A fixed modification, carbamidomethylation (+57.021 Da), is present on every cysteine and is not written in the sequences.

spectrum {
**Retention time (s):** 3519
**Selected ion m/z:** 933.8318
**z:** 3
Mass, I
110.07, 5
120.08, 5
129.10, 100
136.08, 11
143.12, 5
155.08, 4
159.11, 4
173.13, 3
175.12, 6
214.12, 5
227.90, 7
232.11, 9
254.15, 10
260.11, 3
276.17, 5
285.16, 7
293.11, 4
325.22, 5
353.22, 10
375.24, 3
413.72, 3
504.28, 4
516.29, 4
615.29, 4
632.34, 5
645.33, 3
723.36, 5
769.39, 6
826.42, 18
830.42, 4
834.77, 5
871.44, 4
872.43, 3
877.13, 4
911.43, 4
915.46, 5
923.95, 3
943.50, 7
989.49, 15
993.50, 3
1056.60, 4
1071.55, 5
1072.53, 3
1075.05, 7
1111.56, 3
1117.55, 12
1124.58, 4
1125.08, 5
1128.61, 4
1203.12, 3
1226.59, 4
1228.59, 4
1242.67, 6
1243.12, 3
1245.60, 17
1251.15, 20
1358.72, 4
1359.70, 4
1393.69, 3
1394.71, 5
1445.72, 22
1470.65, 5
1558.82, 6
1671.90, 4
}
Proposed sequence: GLKPGVVYEGQLISIQQYGHQEVTR - 99%
Modified residues: none; Theoretical neutral mass: 2798.4715 Da; Mass error: +0.7 ppm; Share of listed intensity explained: 48%; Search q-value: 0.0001; Measured neutral mass: 2798.474 Da
What each peak is: imm(H) 110.07; imm(Y) 136.08; a2 143.12; PG internal 155.08; y1 175.12; PGV internal 254.15; y2 276.17; YE internal 293.11; PGVV internal 353.22; y3 375.24; y7++ 413.72; y4 504.28; PGVVY internal 516.29; y5 632.34; PGVVYE internal 645.33; y12++ 723.36; y7 826.42; y23+++ 877.13; y8 989.49; y17++ 993.50; y18++ 1075.05; y9 1117.55; y19++ 1124.58; y19++ 13C 1125.08; b11 1128.61; y10-NH3 1228.59; y10 1245.60; y22++ 1251.15; y12 1445.72; y13 1558.82; y14 1671.90

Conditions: Species sampled: Homo sapiens. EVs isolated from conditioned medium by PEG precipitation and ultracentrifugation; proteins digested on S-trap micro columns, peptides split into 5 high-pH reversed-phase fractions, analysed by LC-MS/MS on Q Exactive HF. Experimental condition: strain: primary bone marrow mesenchymal stem cells; material: extracellular vesicles from conditioned medium; treatment: 3D dynamic aggregate culture; medium: alpha-MEM with 10% EV-depleted fetal bovine serum; extract: PEG precipitation, S-trap digest, high pH reversed-phase fractionation. Proteins were subjected to digestion with trypsin. Instrument for these spectra: Q Exactive HF.